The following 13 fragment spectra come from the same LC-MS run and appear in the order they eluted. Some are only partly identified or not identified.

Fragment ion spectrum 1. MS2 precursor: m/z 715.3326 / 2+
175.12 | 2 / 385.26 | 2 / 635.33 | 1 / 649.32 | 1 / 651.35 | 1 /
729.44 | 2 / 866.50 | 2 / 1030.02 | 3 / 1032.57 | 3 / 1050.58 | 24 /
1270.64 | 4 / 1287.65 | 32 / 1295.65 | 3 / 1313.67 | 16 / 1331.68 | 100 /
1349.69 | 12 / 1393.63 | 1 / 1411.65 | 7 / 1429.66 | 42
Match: (pyro)-QTS(ph)PSHSTRPIR, moderate, 80% / (pyro)-QT(ph)SPSHSTRPIR, very low, 10%
Fragment ions (top candidate): 175.12: y1; 385.26: y3; 729.44: y6; 866.50: y7; 1050.58: y9; 1032.57: y9-18; 1429.66: parent

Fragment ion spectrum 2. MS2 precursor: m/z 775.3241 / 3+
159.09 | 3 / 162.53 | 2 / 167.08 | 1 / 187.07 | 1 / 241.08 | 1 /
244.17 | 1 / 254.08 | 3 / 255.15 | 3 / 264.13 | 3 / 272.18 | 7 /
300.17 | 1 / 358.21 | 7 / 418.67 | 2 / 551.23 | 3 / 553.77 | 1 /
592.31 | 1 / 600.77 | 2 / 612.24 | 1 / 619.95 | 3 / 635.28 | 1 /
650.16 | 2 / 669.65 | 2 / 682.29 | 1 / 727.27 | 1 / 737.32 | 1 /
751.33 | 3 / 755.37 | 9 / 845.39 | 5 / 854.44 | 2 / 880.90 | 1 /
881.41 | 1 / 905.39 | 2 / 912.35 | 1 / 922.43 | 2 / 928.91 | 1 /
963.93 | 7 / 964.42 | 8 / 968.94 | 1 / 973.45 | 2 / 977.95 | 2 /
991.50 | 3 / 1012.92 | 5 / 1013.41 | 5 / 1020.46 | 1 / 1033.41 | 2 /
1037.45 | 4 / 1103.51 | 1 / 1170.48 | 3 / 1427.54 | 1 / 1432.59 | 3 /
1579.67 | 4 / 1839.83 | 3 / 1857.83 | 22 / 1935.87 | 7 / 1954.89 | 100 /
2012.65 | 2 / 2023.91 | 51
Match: DSS(ph)PPASHTEEDHVYSFPNK, moderate, 70% / DS(ph)SPPASHTEEDHVYSFPNK, very low, 30%
Fragment ions (top candidate): 358.21: y3; 592.31: y5; 755.37: y6; 854.44: y7; 991.50: y8; 553.77: y9^2; 845.39: y14^2; 880.90: y15^2; 1857.83: y16; 1954.89: y17; 977.95: y17^2; 1839.83: y16-18; 968.94: y17-18^2; 2023.91: y18-98

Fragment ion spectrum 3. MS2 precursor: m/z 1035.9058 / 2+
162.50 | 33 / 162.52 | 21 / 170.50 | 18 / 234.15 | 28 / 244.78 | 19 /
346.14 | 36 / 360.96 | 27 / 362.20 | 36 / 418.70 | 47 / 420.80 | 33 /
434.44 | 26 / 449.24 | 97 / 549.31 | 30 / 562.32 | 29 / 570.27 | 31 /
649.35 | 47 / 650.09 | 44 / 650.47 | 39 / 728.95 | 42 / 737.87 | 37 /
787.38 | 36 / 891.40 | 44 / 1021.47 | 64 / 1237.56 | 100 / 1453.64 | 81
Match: SSS(ph)FEDTDTDQESLSGASK, very low, 30% / S(ph)SSFEDTDTDQESLSGASK, very low, 30% / SS(ph)SFEDTDTDQESLSGASK, very low, 25%
Fragment ions (top candidate): 234.15: y2; 362.20: y4; 449.24: y5; 562.32: y6; 649.35: y7; 1021.47: y10; 1237.56: y12; 1453.64: y14

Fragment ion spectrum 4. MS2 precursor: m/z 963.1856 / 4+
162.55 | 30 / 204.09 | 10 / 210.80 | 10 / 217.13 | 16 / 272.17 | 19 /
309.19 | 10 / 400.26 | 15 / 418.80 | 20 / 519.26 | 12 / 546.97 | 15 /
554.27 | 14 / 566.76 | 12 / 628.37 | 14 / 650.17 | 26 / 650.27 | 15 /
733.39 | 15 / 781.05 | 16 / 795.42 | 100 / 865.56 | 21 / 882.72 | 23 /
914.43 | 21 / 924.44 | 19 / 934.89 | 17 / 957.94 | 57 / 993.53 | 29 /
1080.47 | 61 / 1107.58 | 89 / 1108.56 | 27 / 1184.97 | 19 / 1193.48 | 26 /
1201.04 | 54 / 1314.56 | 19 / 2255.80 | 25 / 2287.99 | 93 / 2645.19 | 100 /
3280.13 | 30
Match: KPETPLEPTNPFLEDESGEDNVS(ph)EKDEDLDRPK, moderate, 80% / KPETPLEPTNPFLEDES(ph)GEDNVSEKDEDLDRPK, very low, 5%
Fragment ions (top candidate): 400.26: y3; 628.37: y5; 934.89: y15^2; 1193.48: y20^2; 882.72: y22^3; 795.42: b7; 993.53: b9; 1107.58: b10; 914.43: y16-98^2; 957.94: y17-98^2; 2287.99: y20-98; 1184.97: y20-17^2; 1201.04: y21-98^2; 1314.56: y22-18^2; 2645.19: y23-98

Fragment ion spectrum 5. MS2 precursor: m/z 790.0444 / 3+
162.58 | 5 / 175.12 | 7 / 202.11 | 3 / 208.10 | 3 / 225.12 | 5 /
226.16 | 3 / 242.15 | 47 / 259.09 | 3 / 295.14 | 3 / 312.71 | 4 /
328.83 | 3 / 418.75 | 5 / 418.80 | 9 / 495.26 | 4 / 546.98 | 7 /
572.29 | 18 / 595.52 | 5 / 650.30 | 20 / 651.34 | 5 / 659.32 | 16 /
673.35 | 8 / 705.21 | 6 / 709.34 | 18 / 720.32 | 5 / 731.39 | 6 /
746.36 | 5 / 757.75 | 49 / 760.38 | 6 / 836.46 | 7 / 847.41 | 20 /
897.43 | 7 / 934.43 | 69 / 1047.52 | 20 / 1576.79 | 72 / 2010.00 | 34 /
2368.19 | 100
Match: LQLSTSLEGPS(ph)QISSTSPYHR, moderate, 65% / LQLS(ph)TSLEGPSQISSTSPYHR, very low, 10% / LQLSTS(ph)LEGPSQISSTSPYHR, very low, 10%
Fragment ions (top candidate): 175.12: y1; 572.29: y4; 659.32: y5; 760.38: y6; 847.41: y7; 934.43: y8; 1047.52: y9; 720.32: y12^2; 242.15: b2; 225.12: b2-17

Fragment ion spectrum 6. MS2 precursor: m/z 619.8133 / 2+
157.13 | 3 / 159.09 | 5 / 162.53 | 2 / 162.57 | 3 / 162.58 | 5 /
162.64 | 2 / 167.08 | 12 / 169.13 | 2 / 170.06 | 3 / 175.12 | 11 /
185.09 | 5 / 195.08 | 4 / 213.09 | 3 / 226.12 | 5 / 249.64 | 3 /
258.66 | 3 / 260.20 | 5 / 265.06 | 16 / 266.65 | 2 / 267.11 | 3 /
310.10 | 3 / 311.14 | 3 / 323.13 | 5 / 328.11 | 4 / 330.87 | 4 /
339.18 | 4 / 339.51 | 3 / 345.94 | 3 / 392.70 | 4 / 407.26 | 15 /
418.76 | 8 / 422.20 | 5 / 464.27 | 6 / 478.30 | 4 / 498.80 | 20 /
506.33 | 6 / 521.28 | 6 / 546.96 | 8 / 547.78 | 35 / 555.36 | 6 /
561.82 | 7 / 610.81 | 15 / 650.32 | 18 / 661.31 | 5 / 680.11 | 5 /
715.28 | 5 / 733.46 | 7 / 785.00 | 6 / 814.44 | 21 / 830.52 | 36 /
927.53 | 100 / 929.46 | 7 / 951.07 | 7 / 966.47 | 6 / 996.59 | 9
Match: GSPS(ph)PQVVFLK, very high, 98%
Calculated monoisotopic mass: 1237.6108 Da; Precursor error: +1.0 ppm; Cleavages seen: 6 of 10
Fragment ions: 260.20: y2; 407.26: y3; 506.33: y4; 733.46: y6; 830.52: y7; 547.78: y9^2; 996.59: y9-98; 498.80: y9-98^2; 311.14: b4-98; 715.28: b7-18; 610.81: parent-18^2

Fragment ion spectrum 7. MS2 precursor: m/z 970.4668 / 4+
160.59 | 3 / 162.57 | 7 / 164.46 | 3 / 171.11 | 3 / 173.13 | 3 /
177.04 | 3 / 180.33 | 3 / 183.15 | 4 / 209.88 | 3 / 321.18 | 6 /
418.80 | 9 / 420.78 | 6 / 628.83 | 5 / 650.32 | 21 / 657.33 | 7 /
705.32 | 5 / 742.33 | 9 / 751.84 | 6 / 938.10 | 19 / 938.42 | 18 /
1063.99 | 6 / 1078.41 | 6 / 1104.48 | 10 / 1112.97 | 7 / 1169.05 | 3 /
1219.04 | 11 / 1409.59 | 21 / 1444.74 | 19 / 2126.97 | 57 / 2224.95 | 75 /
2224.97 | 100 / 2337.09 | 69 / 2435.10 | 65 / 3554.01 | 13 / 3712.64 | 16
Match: AVSETLTESKPTSIPLPS(ph)SDSQASEVDQHETLLSSK, very low, 15% / AVSETLTESKPTSIPLPSSDS(ph)QASEVDQHETLLSSK, very low, 15% / AVSETLTESKPTSIPLPSS(ph)DSQASEVDQHETLLSSK, very low, 15% / AVSETLTESKPTSIPLPSSDSQAS(ph)EVDQHETLLSSK, very low, 10%
Fragment ions (top candidate): 321.18: y3; 628.83: y11^2; 2224.97: y20; 1112.97: y20^2; 742.33: y20^3; 2435.10: y22; 171.11: b2; 1444.74: b14; 2126.97: y20-98; 1063.99: y20-98^2; 1104.48: y20-17^2; 2337.09: y22-98; 1169.05: y22-98^2; 657.33: b13-18^2

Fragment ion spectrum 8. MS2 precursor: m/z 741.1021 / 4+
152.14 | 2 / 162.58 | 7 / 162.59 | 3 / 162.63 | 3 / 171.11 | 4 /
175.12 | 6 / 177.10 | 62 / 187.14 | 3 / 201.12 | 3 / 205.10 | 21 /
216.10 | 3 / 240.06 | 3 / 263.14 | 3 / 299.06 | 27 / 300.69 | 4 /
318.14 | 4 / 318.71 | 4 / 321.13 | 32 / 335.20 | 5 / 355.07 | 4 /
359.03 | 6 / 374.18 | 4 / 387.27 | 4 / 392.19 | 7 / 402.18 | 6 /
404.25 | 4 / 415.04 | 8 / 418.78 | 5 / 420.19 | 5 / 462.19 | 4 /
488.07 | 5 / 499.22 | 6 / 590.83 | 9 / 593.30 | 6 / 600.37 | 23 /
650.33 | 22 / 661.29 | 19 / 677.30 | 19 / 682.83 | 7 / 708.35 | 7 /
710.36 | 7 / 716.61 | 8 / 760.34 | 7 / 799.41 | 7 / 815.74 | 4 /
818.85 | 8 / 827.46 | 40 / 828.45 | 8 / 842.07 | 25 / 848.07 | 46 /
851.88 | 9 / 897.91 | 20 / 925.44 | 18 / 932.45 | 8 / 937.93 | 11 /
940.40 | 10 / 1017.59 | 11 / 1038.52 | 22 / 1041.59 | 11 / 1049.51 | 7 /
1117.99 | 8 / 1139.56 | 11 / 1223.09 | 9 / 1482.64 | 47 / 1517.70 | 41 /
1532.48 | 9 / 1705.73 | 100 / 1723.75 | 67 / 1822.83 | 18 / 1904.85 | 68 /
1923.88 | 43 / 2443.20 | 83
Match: GFSGAPPLTATSVEEAGT(ph)VALSAS(ph)PVKEK, moderate, 80% / GFSGAPPLTATS(ph)VEEAGTVALSAS(ph)PVKEK, very low, 5%
Fragment ions (top candidate): 404.25: y3; 600.37: y5; 300.69: y5^2; 925.44: y8; 1038.52: y9; 1517.70: y14; 937.93: y17^2; 1117.99: y21^2; 1223.09: y23^2; 848.07: y24^3; 205.10: b2; 420.19: b5; 1923.88: b20; 335.20: y6-98^2; 827.46: y8-98; 710.36: y14-98^2; 932.45: y18-98^2; 402.18: b5-18; 499.22: b6-18; 177.10: a2; 392.19: a5; 716.61: parent-98^4; 216.10: internal SGA

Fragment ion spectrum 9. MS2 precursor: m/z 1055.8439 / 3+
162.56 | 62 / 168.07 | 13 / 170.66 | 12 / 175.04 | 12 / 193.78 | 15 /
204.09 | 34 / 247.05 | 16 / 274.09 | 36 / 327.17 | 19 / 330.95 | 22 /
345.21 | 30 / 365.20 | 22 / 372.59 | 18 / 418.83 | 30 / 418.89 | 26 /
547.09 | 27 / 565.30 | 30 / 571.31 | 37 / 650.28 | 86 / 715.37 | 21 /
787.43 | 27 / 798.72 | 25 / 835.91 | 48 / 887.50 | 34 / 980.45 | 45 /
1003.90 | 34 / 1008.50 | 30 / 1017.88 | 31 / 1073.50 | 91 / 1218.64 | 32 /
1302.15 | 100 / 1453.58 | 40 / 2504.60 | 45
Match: INHTVILDDPFDDPSGLPIPDRS(ph)PEPTK, high, 90%
Calculated monoisotopic mass: 3164.5067 Da; Precursor error: +1.0 ppm; Cleavages seen: 5 of 27
Fragment ions: 345.21: y3; 571.31: y5; 835.91: y15^2; 365.20: b3; 565.30: b5; 1008.50: y9-98; 1218.64: y11-98

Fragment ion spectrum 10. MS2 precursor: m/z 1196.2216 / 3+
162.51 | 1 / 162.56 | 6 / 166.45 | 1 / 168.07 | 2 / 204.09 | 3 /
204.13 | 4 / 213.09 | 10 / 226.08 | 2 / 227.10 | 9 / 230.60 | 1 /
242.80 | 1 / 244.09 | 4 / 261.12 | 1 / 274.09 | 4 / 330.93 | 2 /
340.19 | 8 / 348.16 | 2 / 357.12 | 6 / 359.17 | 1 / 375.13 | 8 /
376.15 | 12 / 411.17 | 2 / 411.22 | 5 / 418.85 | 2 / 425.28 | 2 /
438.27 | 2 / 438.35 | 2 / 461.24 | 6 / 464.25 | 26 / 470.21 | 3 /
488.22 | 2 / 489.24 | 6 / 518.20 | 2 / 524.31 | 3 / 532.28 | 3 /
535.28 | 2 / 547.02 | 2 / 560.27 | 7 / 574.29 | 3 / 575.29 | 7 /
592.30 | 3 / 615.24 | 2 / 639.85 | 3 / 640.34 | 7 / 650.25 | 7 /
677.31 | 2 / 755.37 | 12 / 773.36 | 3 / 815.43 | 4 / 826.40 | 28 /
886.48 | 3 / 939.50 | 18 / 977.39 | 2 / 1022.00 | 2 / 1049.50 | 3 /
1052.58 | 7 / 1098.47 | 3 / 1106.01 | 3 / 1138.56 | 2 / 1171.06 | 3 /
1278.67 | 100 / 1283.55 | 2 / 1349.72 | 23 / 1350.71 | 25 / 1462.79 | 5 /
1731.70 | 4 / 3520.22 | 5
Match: ENMVEGITTKTFC(cam)GT(ph)PDYIAPEIIAYQPYGK, low, 50% / ENMVEGIT(ph)TKTFC(cam)GTPDYIAPEIIAYQPYGK, very low, 15% / ENMVEGITTKT(ph)FC(cam)GTPDYIAPEIIAYQPYGK, very low, 15% / ENMVEGITT(ph)KTFC(cam)GTPDYIAPEIIAYQPYGK, very low, 10%
Fragment ions (top candidate): 204.13: y2; 464.25: y4; 592.30: y5; 755.37: y6; 826.40: y7; 939.50: y8; 1052.58: y9; 1278.67: y11; 639.85: y11^2; 1349.72: y12; 1462.79: y13; 244.09: b2; 375.13: b3; 773.36: b7; 575.29: y5-17; 226.08: b2-18; 357.12: b3-18; 1731.70: b15-18; 1106.01: b20-98^2; 213.09: internal PD; 227.10: internal PE; 261.12: internal PY; 340.19: internal PEI; 376.15: internal PDY; 489.24: internal PDYI; 524.31: internal PEIIA; 560.27: internal PDYIA; 1350.71: y12 13C

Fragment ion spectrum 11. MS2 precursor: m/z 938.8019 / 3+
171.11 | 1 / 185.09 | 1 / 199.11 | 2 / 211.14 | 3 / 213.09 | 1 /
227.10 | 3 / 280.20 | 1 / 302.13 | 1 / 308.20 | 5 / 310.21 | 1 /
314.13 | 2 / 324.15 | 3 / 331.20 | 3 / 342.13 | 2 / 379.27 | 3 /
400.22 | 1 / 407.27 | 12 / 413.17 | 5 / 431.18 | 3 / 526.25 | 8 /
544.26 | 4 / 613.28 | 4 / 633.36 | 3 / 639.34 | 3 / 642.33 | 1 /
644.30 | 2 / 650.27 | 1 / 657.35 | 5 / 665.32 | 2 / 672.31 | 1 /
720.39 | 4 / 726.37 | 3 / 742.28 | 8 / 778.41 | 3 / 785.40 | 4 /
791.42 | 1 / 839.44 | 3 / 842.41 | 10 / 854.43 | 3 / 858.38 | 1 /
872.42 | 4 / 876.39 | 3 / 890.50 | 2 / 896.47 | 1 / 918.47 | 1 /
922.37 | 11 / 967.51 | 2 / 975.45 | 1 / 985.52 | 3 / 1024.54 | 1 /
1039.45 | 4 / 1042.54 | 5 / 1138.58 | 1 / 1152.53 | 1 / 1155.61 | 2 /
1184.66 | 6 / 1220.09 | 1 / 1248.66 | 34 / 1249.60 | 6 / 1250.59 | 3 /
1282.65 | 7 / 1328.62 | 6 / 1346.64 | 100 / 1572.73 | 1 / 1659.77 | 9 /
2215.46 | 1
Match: ETEALLQSIGISPEPPLVPTPM(ox)S(ph)PSK, very high, 98%
Calculated monoisotopic mass: 2813.3810 Da; Precursor error: +1.0 ppm; Cleavages seen: 15 of 25
Fragment ions: 331.20: y3; 742.28: y6; 1039.45: y9; 1152.53: y10; 1249.60: y11; 1346.64: y12; 1572.73: y14; 1659.77: y15; 431.18: b4; 544.26: b5; 657.35: b6; 785.40: b7; 872.42: b8; 985.52: b9; 1042.54: b10; 1155.61: b11; 400.22: y4-98; 644.30: y6-98; 842.41: y8-98; 876.39: y8-64; 922.37: y8-18; 975.45: y9-64; 1248.66: y12-98; 1282.65: y12-64; 1328.62: y12-18; 665.32: y12-17^2; 213.09: b2-18; 342.13: b3-18; 413.17: b4-18; 526.25: b5-18; 639.34: b6-18; 854.43: b8-18; 967.51: b9-18; 1024.54: b10-18; 1138.58: b11-17; 171.11: internal IG; 185.09: internal SP; 199.11: internal PT; 211.14: internal PL; 227.10: internal PE; 302.13: internal TEA; 308.20: internal PPL; 310.21: internal PLV; 314.13: internal SPE; 324.15: internal PEP; 407.27: internal PPLV; 633.36: internal PEPPLV

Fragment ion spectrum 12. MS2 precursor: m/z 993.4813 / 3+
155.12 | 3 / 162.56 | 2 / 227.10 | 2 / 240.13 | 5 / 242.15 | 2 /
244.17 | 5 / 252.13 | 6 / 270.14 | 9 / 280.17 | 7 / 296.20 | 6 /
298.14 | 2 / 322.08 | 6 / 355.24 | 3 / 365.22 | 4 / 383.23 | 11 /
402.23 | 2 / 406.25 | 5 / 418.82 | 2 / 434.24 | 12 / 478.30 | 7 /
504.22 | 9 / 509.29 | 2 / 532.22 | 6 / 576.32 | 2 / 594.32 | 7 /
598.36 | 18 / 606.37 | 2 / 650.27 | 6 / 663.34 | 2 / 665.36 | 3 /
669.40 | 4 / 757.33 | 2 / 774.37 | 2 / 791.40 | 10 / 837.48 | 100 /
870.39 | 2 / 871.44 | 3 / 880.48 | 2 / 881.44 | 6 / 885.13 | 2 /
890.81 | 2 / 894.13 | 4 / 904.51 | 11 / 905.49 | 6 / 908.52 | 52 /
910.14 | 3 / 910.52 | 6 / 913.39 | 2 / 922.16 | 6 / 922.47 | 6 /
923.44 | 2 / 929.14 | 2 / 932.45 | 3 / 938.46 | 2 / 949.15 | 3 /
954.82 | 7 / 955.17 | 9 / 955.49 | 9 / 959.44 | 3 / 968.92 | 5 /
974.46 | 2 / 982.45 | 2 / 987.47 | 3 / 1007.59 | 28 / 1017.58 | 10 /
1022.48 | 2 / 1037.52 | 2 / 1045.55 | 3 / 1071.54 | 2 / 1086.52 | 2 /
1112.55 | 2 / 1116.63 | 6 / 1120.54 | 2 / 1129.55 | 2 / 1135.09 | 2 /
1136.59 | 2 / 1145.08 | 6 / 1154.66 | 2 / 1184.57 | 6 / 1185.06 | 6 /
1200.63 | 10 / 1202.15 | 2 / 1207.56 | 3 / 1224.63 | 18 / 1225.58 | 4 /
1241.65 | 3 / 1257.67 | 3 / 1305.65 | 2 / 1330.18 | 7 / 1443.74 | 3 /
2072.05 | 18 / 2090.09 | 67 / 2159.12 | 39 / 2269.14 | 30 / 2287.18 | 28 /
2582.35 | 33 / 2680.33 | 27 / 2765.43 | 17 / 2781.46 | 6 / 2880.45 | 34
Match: ISS(ph)LLQS(ph)PSFREELDVLIQEQMKK, low, 60% / IS(ph)SLLQS(ph)PSFREELDVLIQEQMKK, very low, 35%
Fragment ions (top candidate): 406.25: y3; 663.34: y5; 791.40: y6; 1017.58: y8; 509.29: y8^2; 1116.63: y9; 2090.09: y17; 1045.55: y17^2; 774.37: y6-17; 2159.12: y18-98; 1120.54: y18-17^2; 2287.18: y19-98; 1184.57: y19-17^2; 1200.63: y20-98^2; 2680.33: y22-98; 270.14: b3-98; 383.23: b4-98; 987.47: parent-18^3; 355.24: internal LLQ

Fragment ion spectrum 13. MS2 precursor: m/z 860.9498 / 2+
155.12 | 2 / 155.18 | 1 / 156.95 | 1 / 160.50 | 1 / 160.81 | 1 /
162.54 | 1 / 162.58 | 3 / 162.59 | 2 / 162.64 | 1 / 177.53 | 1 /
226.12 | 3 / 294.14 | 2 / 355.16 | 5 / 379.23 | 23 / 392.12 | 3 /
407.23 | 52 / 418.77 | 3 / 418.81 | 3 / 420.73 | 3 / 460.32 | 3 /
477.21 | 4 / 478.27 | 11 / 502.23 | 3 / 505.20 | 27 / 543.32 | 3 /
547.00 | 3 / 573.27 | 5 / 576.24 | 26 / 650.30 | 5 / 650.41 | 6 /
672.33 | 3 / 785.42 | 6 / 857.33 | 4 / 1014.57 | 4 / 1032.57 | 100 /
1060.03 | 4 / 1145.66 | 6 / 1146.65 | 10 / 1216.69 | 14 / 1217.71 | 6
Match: (pyro)-QLS(ph)IALPQEFAVLTK, high, 90%
Calculated monoisotopic mass: 1719.8848 Da; Precursor error: +0.1 ppm; Cleavages seen: 5 of 14
Fragment ions: 460.32: y4; 1032.57: y9; 1145.66: y10; 1216.69: y11; 392.12: b3; 505.20: b4; 576.24: b5; 1014.57: y9-18; 294.14: b3-98; 407.23: b4-98; 478.27: b5-98; 477.21: a4; 226.12: internal PQ; 355.16: internal PQE; 502.23: internal PQEF; 573.27: internal PQEFA

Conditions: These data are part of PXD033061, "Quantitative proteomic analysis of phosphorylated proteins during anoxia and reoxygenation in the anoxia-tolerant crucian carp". The sample comes from Carassius carassius. Experimental condition: material: brain; extract: phosphopeptides (TiO2 enrichment). Proteins were subjected to digestion with trypsin. Spectra were acquired on Q Exactive.